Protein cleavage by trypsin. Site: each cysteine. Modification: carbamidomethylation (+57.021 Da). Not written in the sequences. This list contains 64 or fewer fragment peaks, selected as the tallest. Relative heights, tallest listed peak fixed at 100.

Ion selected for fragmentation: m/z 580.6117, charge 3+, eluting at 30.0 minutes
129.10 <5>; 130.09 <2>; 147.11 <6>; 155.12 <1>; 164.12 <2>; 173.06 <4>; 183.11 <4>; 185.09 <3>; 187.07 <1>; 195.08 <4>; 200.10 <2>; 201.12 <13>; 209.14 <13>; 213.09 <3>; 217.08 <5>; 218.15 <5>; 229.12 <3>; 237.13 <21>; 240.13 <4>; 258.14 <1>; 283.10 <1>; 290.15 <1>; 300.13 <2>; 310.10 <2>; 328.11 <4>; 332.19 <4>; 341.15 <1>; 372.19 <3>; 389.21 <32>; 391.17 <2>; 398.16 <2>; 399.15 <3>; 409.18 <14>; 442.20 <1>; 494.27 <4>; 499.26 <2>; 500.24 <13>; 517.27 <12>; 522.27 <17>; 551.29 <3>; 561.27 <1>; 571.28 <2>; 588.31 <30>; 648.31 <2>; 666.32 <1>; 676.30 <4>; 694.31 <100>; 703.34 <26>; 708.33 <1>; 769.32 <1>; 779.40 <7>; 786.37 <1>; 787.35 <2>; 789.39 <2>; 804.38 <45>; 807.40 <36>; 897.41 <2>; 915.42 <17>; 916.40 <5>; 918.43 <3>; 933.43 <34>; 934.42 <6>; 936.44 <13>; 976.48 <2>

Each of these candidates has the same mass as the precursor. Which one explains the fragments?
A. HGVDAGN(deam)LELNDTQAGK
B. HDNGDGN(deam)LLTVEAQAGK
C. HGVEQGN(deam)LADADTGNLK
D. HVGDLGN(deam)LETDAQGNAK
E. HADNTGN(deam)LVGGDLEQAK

D, which is HVGDLGN(deam)LETDAQGNAK. Matched b and y ion counts: 4 for A, 1 for B, 1 for C, 18 for D and 2 for E.

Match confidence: confident
Peaks accounted for: 129.10 -> y1-H2O, 130.09 -> y1-NH3, 147.11 -> y1, 173.06 -> internal GD, 187.07 -> internal DA, 200.10 -> internal AQ, 201.12 -> y2-NH3, 209.14 -> a2, 217.08 -> internal TD, 218.15 -> y2, 229.12 -> internal DL, 237.13 -> b2, 290.15 -> b6++, 300.13 -> internal QGN, 332.19 -> y3, 372.19 -> y4-NH3, 389.21 -> y4, 391.17 -> b4-H2O, 409.18 -> b4, 494.27 -> a5, 500.24 -> y5-NH3, 517.27 -> y5, 522.27 -> b5, 561.27 -> b6-H2O, 571.28 -> y6-NH3, 588.31 -> y6, 666.32 -> y13++, 676.30 -> b13++, 694.31 -> b7, 703.34 -> y7, 779.40 -> a8, 786.37 -> y8-H2O, 789.39 -> b8-H2O, 804.38 -> y8, 807.40 -> b8, 915.42 -> y9-H2O, 916.40 -> y9-NH3, 918.43 -> b9-H2O, 933.43 -> y9, 936.44 -> b9